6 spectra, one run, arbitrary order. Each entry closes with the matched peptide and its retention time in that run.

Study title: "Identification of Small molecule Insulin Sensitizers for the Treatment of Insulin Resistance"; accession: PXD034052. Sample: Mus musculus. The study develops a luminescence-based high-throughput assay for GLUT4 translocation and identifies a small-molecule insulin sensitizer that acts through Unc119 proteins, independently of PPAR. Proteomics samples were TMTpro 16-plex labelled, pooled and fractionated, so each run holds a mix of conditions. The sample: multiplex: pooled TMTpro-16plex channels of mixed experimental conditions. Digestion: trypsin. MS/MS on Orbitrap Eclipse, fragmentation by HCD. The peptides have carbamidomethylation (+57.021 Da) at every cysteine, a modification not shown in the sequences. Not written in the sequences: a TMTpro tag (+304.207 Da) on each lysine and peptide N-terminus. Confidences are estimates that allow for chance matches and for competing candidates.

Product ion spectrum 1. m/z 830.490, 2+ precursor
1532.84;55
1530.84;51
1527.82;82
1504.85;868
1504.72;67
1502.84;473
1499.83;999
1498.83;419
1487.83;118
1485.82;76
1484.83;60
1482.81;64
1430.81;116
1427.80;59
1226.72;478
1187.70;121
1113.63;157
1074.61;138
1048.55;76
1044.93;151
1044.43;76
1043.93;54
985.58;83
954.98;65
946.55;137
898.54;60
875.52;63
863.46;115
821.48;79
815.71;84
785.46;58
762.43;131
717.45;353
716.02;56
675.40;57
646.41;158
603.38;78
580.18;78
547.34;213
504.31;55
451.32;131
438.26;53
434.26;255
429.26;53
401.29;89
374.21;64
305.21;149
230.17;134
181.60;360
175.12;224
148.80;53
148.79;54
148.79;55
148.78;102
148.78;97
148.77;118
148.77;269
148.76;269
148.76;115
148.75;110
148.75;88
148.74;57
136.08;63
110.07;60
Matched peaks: 175.12 is y1, 305.21 is whole tag, 374.21 is y3, 434.26 is b1, 547.34 is b2, 675.40 is b4, 762.43 is b5, 785.46 is y7, 821.48 is precursor-H2O^2, 875.52 is b6, 898.54 is y8, 946.55 is b7, 985.58 is y9, 1074.61 is b8, 1113.63 is y11, 1187.70 is b9, 1226.72 is y12
Rank 1: ELGASLAQLVAQR [almost certain, 99%]
Elution time: 56.4 minutes

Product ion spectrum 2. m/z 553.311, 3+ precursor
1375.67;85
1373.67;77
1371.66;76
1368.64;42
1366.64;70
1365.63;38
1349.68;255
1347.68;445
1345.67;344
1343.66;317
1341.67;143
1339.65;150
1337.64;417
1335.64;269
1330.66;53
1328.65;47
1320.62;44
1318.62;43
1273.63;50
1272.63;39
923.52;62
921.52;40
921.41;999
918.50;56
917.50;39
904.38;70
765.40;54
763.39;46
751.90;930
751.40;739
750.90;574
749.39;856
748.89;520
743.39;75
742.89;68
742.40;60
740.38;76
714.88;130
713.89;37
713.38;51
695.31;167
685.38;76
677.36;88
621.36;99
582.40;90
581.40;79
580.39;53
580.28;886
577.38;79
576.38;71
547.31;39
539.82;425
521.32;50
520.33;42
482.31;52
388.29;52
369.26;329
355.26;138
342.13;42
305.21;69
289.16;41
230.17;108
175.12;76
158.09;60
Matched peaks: 158.09 is y1-NH3, 175.12 is y1, 289.16 is y3, 305.21 is whole tag, 342.13 is int(PED), 369.26 is b1^2, 482.31 is b3^2, 539.82 is b4^2, 547.31 is precursor-H2O^3, 580.28 is y5, 621.36 is b5^2, 685.38 is b6^2, 695.31 is y6, 713.89 is b7^2, 904.38 is y8-NH3, 921.41 is y8
Rank 1: KPEDYQGGR [almost certain, 99%]
Elution time: 5.8 minutes

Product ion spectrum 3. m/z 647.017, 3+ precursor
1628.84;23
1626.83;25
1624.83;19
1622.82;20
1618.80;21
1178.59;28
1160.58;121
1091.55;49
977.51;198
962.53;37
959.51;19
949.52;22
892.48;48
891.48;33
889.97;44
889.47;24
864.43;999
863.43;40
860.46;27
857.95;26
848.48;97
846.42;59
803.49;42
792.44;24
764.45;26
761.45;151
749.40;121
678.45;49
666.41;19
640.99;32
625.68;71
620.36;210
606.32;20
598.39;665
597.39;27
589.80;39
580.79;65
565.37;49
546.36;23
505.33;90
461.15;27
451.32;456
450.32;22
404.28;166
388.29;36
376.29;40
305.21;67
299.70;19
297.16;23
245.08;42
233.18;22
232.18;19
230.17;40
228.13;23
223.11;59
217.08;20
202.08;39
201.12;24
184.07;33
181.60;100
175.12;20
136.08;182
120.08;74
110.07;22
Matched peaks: 120.08 is Imm-F, 136.08 is Imm-Y, 184.07 is int(NS-H2O), 202.08 is int(NS), 217.08 is int(TD), 228.13 is int(LN), 245.08 is int(DE), 299.70 is y2^2, 305.21 is whole tag, 376.29 is a1, 404.28 is b1, 451.32 is y1, 461.15 is int(TDED), 505.33 is b2, 598.39 is y2, 620.36 is b3, 749.40 is b4, 761.45 is y3, 846.42 is b5-H2O, 848.48 is y4, 864.43 is b5, 949.52 is a6, 959.51 is b6-H2O, 962.53 is y5, 977.51 is b6, 1091.55 is b7, 1160.58 is b8-H2O, 1178.59 is b8
Rank 1: VTDEDLNSYFK [almost certain, 99%]
Elution time: 41.0 minutes

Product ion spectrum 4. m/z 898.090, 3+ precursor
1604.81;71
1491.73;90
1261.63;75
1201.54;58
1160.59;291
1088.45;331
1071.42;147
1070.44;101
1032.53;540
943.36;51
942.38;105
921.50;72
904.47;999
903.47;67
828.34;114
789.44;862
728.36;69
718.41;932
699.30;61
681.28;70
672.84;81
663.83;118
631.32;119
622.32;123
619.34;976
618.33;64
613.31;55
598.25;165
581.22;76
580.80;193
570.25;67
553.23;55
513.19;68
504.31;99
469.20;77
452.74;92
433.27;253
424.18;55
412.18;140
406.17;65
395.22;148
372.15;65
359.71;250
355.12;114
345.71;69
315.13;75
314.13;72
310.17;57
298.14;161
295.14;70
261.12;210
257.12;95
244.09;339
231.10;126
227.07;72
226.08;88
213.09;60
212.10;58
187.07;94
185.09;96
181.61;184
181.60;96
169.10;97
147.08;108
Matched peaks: 147.08 is y1, 169.10 is int(PA), 187.07 is int(AD), 213.09 is int(TE-H2O), 231.10 is int(TE), 244.09 is y2-NH3, 257.12 is int(QQ), 261.12 is y2, 298.14 is int(PAE), 315.13 is int(ADQ), 372.15 is y3-H2O, 412.18 is int(PAEN), 433.27 is b1, 469.20 is int(PAENG), 504.31 is b2, 598.25 is int(PAENGE), 619.34 is b3, 718.41 is b4, 789.44 is b5, 904.47 is b6, 1032.53 is b7, 1070.44 is y10-H2O, 1071.42 is y10-NH3, 1088.45 is y10, 1160.59 is b8, 1201.54 is y11, 1261.63 is b9, 1491.73 is b11, 1604.81 is b12
Rank 1: QADVADQQTTELPAENGETENQ [almost certain, 99%]
Elution time: 12.8 minutes

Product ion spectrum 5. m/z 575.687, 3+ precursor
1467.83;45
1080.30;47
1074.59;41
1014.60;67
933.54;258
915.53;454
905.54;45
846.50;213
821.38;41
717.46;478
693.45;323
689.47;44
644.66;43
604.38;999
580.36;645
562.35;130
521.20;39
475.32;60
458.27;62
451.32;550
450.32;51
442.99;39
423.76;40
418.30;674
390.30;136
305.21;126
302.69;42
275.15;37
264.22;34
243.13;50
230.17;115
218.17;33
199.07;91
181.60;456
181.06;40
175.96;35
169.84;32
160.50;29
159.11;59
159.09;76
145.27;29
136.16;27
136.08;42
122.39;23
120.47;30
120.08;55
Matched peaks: 159.09 is Imm-W, 243.13 is int(IE), 305.21 is whole tag, 390.30 is a1, 418.30 is b1, 451.32 is y1, 562.35 is y2-H2O, 580.36 is y2, 604.38 is b2, 689.47 is a3, 693.45 is y3, 717.46 is b3, 846.50 is b4, 905.54 is a5, 915.53 is b5-H2O, 933.54 is b5, 1014.60 is b6-H2O
Rank 1: IWIESVIEK [almost certain, 99%]
Elution time: 71.1 minutes

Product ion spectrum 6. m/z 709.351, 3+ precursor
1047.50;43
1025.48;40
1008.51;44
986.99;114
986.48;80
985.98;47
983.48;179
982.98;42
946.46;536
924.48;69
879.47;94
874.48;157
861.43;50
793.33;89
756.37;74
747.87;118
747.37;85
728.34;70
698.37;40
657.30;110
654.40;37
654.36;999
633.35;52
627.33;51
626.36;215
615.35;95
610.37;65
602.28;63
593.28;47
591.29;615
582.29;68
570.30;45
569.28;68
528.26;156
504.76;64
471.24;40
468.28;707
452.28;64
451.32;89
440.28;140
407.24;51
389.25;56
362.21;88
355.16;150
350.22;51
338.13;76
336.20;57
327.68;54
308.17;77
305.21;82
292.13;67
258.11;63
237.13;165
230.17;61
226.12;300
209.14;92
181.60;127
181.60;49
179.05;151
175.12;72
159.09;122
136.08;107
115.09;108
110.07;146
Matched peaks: 110.07 is Imm-H, 136.08 is Imm-Y, 159.09 is Imm-W, 179.05 is y1, 258.11 is int(EAG), 292.13 is y2, 305.21 is whole tag, 308.17 is int(AVH), 336.20 is int(VHV), 350.22 is int(HVL), 355.16 is int(PQE), 407.24 is int(AVHV), 440.28 is a1, 468.28 is b1, 471.24 is int(YAVH), 528.26 is y4, 626.36 is a2, 627.33 is y5, 654.36 is b2, 698.37 is y6, 728.34 is y13-NH3^2, 861.43 is y7, 879.47 is b4, 1008.51 is b5, 1047.50 is y9
Rank 1: YWPQEAGEYAVHVLC [almost certain, 99%]
Elution time: 60.1 minutes